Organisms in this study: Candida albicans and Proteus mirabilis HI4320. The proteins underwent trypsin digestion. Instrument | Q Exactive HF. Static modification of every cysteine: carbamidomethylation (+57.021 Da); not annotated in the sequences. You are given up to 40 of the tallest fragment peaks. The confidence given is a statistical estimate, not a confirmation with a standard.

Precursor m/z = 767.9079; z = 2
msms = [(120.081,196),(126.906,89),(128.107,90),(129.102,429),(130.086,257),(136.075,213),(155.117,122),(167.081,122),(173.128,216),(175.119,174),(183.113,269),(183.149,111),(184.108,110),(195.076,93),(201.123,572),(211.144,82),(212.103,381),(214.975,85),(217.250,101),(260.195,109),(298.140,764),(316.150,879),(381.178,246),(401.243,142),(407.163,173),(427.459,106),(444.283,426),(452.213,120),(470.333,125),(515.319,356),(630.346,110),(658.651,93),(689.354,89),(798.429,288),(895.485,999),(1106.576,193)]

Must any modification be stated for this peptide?
The answer is no.

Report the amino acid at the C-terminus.
K, lysine.

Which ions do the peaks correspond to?
129.102,y1-H2O
130.086,y1-NH3
173.128,a2
183.113,b2-H2O
183.149,internal IP-CO
184.108,internal PN-CO
201.123,b2
211.144,internal IP
212.103,internal PN
260.195,y2
298.140,b3-H2O
316.150,b3
381.178,internal PPAD
444.283,y4
452.213,internal PPADA
515.319,y5
630.346,y6
798.429,y8
895.485,y9
1106.576,y11

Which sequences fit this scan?
VTDIPNPPADAPSIK
Conf.: 99%

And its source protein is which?
Lipoprotein (PMI1365, B4EWJ5, Proteus mirabilis), residues 86 to 100.

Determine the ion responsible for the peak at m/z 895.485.
Peak m/z 895.485 -> y9: the last 9 residues (PPADAPSIK), charge 1+.

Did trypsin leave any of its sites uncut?
No missed sites.

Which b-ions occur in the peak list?
b2 and b3.